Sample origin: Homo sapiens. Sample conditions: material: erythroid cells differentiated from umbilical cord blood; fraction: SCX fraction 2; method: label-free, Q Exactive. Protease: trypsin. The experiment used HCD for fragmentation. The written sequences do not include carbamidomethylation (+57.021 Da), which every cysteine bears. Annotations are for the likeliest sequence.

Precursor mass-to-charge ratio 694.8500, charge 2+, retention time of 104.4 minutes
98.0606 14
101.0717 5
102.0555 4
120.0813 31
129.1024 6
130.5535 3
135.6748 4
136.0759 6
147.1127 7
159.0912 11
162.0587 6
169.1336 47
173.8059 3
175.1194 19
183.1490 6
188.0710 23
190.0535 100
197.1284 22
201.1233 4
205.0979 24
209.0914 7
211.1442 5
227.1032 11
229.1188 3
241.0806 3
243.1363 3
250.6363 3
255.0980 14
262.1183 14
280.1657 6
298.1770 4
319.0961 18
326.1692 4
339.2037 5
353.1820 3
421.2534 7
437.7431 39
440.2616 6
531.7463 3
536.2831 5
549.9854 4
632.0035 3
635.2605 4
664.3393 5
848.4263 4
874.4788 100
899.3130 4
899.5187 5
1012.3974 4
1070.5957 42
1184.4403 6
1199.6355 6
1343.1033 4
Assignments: 175.12 = y1 | 421.25 = y3 | 536.28 = y4 | 664.34 = y5 | 874.48 = y7 | 437.74 = y7++ | 1070.60 = y9 | 1199.64 = y10 | 190.05 = b1 | 319.10 = b2 | 255.10 = b2-CH4SO | 162.06 = a1 | 169.13 = internal PV-CO | 183.15 = internal PL-CO | 197.13 = internal PV | 209.09 = internal EP-H2O | 211.14 = internal PL | 227.10 = internal EP | 326.17 = internal EPV | 339.20 = internal PLQ | 101.07 = immonium Q | 102.06 = immonium E | 120.08 = immonium F
First choice: [Acetyl]-M[Oxidation]EPVPLQDFVR, confident
Molecular formula: C62H97N15O19S
Explained intensity: 73%
Backbone bonds with an ion: 7 of 10
From protein: Protein THEMIS2 (THEMIS2, Q5TEJ8)
Precursor neutral mass: 1387.685 Da
Residues whose order the peaks leave open: P3-V4, P5-L6, F9-V10